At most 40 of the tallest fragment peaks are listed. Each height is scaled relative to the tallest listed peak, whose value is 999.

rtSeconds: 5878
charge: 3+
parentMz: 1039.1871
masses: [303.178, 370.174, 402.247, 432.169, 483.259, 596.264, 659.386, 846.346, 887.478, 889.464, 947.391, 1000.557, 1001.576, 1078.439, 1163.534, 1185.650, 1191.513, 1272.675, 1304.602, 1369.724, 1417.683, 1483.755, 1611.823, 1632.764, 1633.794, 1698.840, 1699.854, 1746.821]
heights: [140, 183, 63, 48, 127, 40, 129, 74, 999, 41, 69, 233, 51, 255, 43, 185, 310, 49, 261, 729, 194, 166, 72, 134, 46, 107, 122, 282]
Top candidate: RC[Carbamidomethyl]DEEGVTMILLSGANPSGQLPMGSLVQR
Probability correct: 99%
Molecular formula: C129H219N39O44S3; Precursor mass error: +4.3 ppm; Matched intensity: 96%; Residues the ladder does not order: R1-D3, E4-V7, G14-A15, G19-Q20, P22-M23, G24-L26, Q28-R29
Assigned peaks: y2 at 303.178, int ANPS at 370.174, y3 at 402.247, b3 at 432.169, int PSGQL at 483.259, b10^2 at 596.264, y6 at 659.386, b7 at 846.346, y8 at 887.478, b8 at 947.391, y9 at 1000.557, b9 at 1078.439, y11 at 1185.650, b10 at 1191.513, y12 at 1272.675, b11 at 1304.602, y13 at 1369.724, b12 at 1417.683, y14 at 1483.755, y16 at 1611.823, b15 at 1632.764, y17 at 1698.840, y17 iso1 at 1699.854, b16 at 1746.821

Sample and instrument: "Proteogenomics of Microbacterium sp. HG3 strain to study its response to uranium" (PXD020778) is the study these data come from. This sample is of Microbacterium sp. origin. The sample: strain: HG3. Protease: trypsin. Instrument of acquisition: Q Exactive HF.